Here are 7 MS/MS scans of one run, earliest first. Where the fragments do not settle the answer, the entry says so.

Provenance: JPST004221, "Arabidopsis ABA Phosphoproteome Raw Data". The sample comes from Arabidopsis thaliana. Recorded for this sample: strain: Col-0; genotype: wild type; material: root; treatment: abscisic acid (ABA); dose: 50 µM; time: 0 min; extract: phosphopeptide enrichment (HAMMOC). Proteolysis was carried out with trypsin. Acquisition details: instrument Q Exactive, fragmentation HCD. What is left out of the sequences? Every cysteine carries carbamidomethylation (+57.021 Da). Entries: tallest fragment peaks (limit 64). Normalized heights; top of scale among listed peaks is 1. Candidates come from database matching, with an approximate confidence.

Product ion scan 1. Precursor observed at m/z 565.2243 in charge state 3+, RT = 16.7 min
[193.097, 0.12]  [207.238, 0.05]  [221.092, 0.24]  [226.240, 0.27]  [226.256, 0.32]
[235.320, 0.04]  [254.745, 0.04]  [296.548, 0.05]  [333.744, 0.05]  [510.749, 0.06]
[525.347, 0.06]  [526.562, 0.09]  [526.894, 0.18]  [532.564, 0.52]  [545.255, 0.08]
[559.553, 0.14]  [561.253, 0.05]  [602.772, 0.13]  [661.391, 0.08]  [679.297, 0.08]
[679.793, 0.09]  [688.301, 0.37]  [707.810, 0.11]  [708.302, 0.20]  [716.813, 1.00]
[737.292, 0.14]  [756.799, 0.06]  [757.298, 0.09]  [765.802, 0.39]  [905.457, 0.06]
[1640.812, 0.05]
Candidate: YGGNDS(ph)DEDEEKKK, 0.98
Elemental formula: C65H101N18O33P
Mass error: -0.3 ppm
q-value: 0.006
Residues the ladder does not order: G3-S6, E8-D9, E10-K14
Peak labels: y5+ (661.391), y7+ +ED (905.457), y8++ +D (510.749), y12++ (737.292), y13++ +G (765.802), b2+ +YG (221.092), y9-H3PO4++ (545.255), y10-H3PO4++ (602.772), y12-H3PO4++ (688.301), y13-H3PO4++ (716.813), y13-H2O++ (756.799), y13-NH3++ (757.298), a2+ (193.097), precursor-H3PO4+++ (532.564), precursor-NH3+++ (559.553)

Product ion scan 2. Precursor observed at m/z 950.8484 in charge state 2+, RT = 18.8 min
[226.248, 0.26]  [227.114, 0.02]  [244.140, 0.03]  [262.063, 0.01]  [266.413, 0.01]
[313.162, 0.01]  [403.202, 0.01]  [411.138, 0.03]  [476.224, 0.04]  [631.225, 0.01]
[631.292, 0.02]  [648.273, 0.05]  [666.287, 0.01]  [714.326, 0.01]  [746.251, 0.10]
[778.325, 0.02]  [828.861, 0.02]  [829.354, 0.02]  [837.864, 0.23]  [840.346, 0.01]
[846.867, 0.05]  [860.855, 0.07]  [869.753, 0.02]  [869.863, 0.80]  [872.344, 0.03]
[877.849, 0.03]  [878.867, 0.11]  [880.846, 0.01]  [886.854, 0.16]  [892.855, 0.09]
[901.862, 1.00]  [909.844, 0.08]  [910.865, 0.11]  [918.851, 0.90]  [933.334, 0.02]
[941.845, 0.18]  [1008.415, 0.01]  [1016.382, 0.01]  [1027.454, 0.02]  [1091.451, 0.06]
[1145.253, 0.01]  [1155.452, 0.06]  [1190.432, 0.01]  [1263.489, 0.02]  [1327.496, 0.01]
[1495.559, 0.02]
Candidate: SRS(ph)YGDM(ox)TEM(ox)GGGGGGGGR, 0.98
Elemental formula: C68H110N25O33PS2
Mass error: -2.9 ppm
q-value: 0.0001
Residues the ladder does not order: S1-R2, T8-E9, G15-R19
Peak labels: y5+ (403.202), y9+ (631.292), y10+ +M(ox) (778.325), y12+ +TE (1008.415), y13+ +M(ox) (1155.452), y15+ +GD (1327.496), b2+ +SR (244.140), b3+ +S(ph) (411.138), b5+ +YG (631.225), b6+ +D (746.251), y10-CH4SO+ (714.326), y13-CH4SO+ (1091.451), b2-NH3+ (227.114), b3-H3PO4+ (313.162), b4-H3PO4+ (476.224), b6-H3PO4+ (648.273), precursor-H3PO4++ (901.862), precursor-CH4SO++ (918.851), precursor-H2O++ (941.845)

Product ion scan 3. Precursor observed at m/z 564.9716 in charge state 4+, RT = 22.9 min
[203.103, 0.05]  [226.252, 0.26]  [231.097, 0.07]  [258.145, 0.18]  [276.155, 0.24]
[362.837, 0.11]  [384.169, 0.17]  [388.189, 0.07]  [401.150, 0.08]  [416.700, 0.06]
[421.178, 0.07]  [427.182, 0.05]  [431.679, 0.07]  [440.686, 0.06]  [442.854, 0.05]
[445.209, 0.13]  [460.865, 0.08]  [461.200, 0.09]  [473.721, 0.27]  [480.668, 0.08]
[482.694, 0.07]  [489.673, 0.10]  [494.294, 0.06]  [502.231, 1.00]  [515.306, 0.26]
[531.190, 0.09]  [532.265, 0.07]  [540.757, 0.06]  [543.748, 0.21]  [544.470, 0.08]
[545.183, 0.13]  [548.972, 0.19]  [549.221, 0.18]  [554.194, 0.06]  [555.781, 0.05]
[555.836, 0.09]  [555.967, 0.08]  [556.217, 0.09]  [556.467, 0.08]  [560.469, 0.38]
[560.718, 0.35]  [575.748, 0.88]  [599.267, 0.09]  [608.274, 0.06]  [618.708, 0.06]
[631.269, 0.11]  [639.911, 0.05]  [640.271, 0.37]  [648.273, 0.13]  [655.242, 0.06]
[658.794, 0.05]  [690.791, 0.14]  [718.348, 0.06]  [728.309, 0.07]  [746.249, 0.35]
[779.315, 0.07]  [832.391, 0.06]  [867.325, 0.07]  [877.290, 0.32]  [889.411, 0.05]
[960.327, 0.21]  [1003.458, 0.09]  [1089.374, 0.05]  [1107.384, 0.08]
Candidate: SRS(ph)YGDMTEM(ox)GGGGGGGGRDEK, 0.55 / S(ph)RSYGDMTEM(ox)GGGGGGGGRDEK, 0.45
Too few site-determining ions to place the modification firmly.
Peak labels (first sequence): y2+ +EK (276.155), y7+ (718.348), y8++ +G (388.189), y9+ +G (832.391), y9++ (416.700), y10+ +G (889.411), y10++ (445.209), y11++ +G (473.721), y12+ +G (1003.458), y12++ (502.231), y13++ +M(ox) (575.748), y13+++ (384.169), y14++ +E (640.271), y14+++ (427.182), y15++ +T (690.791), y15+++ (460.865), b6+ (746.249), b7+ +M (877.290), b8++ +T (489.673), b9+ +E (1107.384), b9++ (554.194), y2-H2O+ (258.145), y13-CH4SO++ (543.748), y14-CH4SO++ (608.274), y14-H2O++ (631.269), y15-CH4SO++ (658.794), b6-H3PO4+ (648.273), b7-H3PO4+ (779.315), b8-H2O+ (960.327), b8-H3PO4++ (440.686), b8-H2O++ (480.668), b9-H2O+ (1089.374), b9-H2O++ (545.183), b10-H2O++ (618.708), precursor-CH4SO++++ (548.972), precursor-H2O++++ (560.469), precursor-NH3++++ (560.718), int TE-CO (203.103), int TE (231.097), y15+++ isotope (461.200), precursor-CH4SO++++ isotope (549.221)

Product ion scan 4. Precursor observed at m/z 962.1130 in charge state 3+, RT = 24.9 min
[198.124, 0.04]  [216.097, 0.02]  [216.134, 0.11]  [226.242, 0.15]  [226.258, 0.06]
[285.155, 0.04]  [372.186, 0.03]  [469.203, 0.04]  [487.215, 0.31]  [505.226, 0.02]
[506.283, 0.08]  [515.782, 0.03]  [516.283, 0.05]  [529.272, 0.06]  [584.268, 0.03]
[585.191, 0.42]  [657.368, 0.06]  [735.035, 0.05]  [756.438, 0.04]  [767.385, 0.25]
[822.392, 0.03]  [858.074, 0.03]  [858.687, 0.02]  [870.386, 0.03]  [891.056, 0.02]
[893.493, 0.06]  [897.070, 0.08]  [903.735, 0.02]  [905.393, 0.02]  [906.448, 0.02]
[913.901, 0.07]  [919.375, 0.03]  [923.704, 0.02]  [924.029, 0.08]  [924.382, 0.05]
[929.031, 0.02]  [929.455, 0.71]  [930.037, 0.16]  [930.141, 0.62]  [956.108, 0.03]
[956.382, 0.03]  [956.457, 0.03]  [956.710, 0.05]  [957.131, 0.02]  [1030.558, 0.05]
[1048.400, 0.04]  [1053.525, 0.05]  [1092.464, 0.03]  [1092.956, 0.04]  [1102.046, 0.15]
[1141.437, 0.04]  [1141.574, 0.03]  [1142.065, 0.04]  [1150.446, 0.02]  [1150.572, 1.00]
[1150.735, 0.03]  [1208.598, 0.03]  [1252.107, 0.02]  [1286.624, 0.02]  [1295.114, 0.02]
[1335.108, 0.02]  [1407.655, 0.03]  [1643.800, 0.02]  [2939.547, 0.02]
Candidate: SKS(ph)SDPPPSSSSSSSGNVVHHVKPAGER, 0.70 / SKSS(ph)DPPPSSSSSSSGNVVHHVKPAGER, 0.15 / S(ph)KSSDPPPSSSSSSSGNVVHHVKPAGER, 0.05
Too few site-determining ions to place the modification firmly.
Peak labels (first sequence): y5+ (529.272), y6+ +K (657.368), y7+ +V (756.438), y8+ +H (893.493), y9+ +H (1030.558), y9++ (515.782), y21++ (1053.525), y22++ +P (1102.046), y23++ +P (1150.572), y26++ +S(ph)SD (1335.108), b2+ +SK (216.134), b5+ +S(ph)SD (585.191), y23-H2O++ (1141.574), y23-NH3++ (1142.065), b2-H2O+ (198.124), b3-H3PO4+ (285.155), b4-H3PO4+ (372.186), b5-H3PO4+ (487.215), b6-H3PO4+ (584.268), b19-NH3++ (919.375), precursor-H3PO4+++ (929.455), precursor-H2O+++ (956.108)

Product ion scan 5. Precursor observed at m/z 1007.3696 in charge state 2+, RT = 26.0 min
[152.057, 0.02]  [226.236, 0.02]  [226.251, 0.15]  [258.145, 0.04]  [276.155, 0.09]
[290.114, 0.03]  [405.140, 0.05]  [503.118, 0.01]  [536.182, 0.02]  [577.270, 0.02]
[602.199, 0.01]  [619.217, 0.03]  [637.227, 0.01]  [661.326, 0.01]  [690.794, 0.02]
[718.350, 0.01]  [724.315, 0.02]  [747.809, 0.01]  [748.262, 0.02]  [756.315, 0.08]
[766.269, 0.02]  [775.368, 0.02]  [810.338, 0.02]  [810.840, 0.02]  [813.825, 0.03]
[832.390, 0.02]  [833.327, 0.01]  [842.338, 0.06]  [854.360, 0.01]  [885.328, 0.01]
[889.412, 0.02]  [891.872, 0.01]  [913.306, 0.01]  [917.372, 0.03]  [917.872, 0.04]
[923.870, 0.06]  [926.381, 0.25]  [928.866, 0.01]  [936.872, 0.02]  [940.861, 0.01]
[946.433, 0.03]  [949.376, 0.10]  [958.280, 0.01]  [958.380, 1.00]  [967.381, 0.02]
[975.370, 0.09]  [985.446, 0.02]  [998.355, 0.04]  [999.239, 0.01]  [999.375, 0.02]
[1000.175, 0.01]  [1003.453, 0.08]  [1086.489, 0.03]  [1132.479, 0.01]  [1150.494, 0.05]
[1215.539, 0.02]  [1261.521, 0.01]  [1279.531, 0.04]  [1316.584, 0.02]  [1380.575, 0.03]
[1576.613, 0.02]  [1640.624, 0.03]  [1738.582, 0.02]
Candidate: S(ph)YGDMTEM(ox)GGGGGGGGRDEK, 0.99
Elemental formula: C74H117N24O36PS2
Mass error: +0.3 ppm
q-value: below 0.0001
Residues the ladder does not order: G15-D18, E19-K20
Peak labels: y2+ +EK (276.155), y6+ (661.326), y7+ +G (718.350), y8+ +G (775.368), y9+ +G (832.390), y10+ +G (889.412), y11+ +G (946.433), y12+ +G (1003.453), y13+ +M(ox) (1150.494), y14+ +E (1279.531), y15+ +T (1380.575), y15++ (690.794), y16++ +M (756.315), y17++ +D (813.825), y18++ +G (842.338), y19++ +Y (923.870), b4+ (503.118), b18+ (1738.582), y2-H2O+ (258.145), y12-H2O+ (985.446), y13-CH4SO+ (1086.489), y13-H2O+ (1132.479), y14-CH4SO+ (1215.539), y14-H2O+ (1261.521), y15-CH4SO+ (1316.584), y16-CH4SO++ (724.315), y18-CH4SO++ (810.338), y18-H2O++ (833.327), y19-CH4SO++ (891.872), b3-H3PO4+ (290.114), b4-H3PO4+ (405.140), b5-H3PO4+ (536.182), b6-H3PO4+ (637.227), b7-H3PO4+ (766.269), b8-H3PO4+ (913.306), b19-H3PO4++ (885.328), precursor-H3PO4++ (958.380), precursor-CH4SO++ (975.370), precursor-H2O++ (998.355), y18-CH4SO++ isotope (810.840)

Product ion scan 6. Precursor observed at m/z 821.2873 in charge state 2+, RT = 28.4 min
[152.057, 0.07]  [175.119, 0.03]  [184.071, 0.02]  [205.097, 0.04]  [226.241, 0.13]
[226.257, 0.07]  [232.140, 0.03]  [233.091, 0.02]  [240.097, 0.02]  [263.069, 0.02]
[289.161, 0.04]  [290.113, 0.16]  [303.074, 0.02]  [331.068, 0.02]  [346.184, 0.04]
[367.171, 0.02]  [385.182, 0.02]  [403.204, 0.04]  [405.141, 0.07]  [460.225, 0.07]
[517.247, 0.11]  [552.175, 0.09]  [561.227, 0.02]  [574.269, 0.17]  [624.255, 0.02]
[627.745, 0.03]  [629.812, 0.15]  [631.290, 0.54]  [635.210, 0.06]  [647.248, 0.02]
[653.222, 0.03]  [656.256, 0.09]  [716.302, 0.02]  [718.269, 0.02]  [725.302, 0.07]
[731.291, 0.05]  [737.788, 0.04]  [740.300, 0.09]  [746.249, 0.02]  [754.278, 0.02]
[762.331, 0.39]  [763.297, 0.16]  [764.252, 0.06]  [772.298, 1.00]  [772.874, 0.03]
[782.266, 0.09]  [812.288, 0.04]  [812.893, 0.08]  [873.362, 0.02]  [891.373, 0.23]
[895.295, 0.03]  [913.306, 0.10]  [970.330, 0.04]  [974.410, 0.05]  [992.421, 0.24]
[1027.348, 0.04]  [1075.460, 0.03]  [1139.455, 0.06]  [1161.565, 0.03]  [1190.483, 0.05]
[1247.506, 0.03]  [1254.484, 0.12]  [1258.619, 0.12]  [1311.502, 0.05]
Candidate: S(ph)YGDM(ox)TEMGGGGGGGGR, 0.99
Elemental formula: C59H93N20O29PS2
Mass error: +0.2 ppm
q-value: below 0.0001
Residues the ladder does not order: none
Peak labels: y1+ +R (175.119), y2+ +G (232.140), y3+ +G (289.161), y4+ +G (346.184), y5+ +G (403.204), y6+ +G (460.225), y7+ +G (517.247), y8+ +G (574.269), y9+ +G (631.290), y10+ +M (762.331), y11+ +E (891.373), y12+ +T (992.421), y13+ +M(ox) (1139.455), y14+ +D (1254.484), y14++ (627.745), y15+ +G (1311.502), y15++ (656.256), y16++ +Y (737.788), b2+ +S(ph)Y (331.068), y11-H2O+ (873.362), y12-H2O+ (974.410), y13-CH4SO+ (1075.460), y13-H2O++ (561.227), y14-CH4SO+ (1190.483), y15-CH4SO+ (1247.506), y15-CH4SO++ (624.255), y15-H2O++ (647.248), b2-H3PO4+ (233.091), b3-H3PO4+ (290.113), b4-H3PO4+ (405.141), b5-H3PO4+ (552.175), b6-H3PO4+ (653.222), b7-H3PO4+ (782.266), b8-H3PO4+ (913.306), b9-H3PO4+ (970.330), b10-H3PO4+ (1027.348), a2+ (303.074), precursor-H3PO4++ (772.298), precursor-H2O++ (812.288), int DM(ox) (263.069)

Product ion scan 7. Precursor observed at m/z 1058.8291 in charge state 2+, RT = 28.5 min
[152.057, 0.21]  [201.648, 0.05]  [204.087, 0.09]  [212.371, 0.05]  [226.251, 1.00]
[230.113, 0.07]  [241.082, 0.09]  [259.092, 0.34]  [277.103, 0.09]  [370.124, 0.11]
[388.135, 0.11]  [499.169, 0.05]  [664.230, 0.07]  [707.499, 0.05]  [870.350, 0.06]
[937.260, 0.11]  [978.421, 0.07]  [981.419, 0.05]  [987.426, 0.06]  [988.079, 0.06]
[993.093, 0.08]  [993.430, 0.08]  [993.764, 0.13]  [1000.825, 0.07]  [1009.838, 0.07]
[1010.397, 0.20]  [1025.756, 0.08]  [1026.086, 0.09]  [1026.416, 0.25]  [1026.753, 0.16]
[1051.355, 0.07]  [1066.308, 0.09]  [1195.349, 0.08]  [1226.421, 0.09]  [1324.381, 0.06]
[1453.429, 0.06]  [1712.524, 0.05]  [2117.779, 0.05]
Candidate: SKES(ph)S(ph)EEEEEEEEEEE, 0.50 / S(ph)KESS(ph)EEEEEEEEEEE, 0.20 / S(ph)KES(ph)SEEEEEEEEEEE, 0.20
Too few site-determining ions to place the modification firmly.
Source protein: HEAT repeat-containing protein (ESP4, Q9M033)
Peak labels (first sequence): y2+ +EE (277.103), y5+ +EEE (664.230), y8+ +EEE (1051.355), b7+ (937.260), b8+ +E (1066.308), b9+ +E (1195.349), b10+ +E (1324.381), b11+ +E (1453.429), y2-H2O+ (259.092), y3-H2O+ (388.135), b10-H3PO4+ (1226.421), precursor-H3PO4++ (1009.838)